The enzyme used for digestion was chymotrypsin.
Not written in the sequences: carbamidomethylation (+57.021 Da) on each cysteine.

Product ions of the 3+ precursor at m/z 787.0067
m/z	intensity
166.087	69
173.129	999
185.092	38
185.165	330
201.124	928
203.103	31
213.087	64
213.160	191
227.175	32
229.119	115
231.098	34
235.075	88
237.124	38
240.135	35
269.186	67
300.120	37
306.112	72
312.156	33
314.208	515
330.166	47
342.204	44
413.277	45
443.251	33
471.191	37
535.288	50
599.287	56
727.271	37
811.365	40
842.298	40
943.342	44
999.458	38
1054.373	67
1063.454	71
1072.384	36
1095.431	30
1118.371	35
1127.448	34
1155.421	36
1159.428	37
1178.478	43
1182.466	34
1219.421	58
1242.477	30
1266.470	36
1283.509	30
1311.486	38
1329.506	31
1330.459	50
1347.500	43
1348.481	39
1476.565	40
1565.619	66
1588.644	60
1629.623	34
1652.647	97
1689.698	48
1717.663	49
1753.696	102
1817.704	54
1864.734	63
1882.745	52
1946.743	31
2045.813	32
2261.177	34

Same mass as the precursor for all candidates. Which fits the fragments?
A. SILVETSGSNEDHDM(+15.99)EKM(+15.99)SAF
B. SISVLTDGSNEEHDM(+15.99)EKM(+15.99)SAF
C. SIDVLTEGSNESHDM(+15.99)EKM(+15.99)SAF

Which one? A, SILVETSGSNEDHDM(+15.99)EKM(+15.99)SAF.

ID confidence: 99%
Marked peaks: y1 166.087; a2 173.129; int. LV-CO 185.165; b2 201.124; int. ET-CO 203.103; int. ET-H2O 213.087; int. LV 213.160; int. IL 227.175; int. VE 229.119; int. ET 231.098; int. M(+15.99)S 235.075; y2 237.124; int. M(+15.99)SA 306.112; int. VET-H2O 312.156; b3 314.208; int. VET 330.166; int. LVE 342.204; b4 413.277; int. LVET 443.251; y4 471.191; y5-CH4SO 535.288; y5 599.287; y7-CH4SO 811.365; y9-CH4SO 1063.454; y9 1127.448; y10-CH4SO 1178.478; y10 1242.477; y14-CH4SO 1565.619; y14 1629.623; y15-CH4SO 1652.647; y16-CH4SO 1753.696; y16 1817.704; y17-CH4SO 1882.745; y17 1946.743; y18 2045.813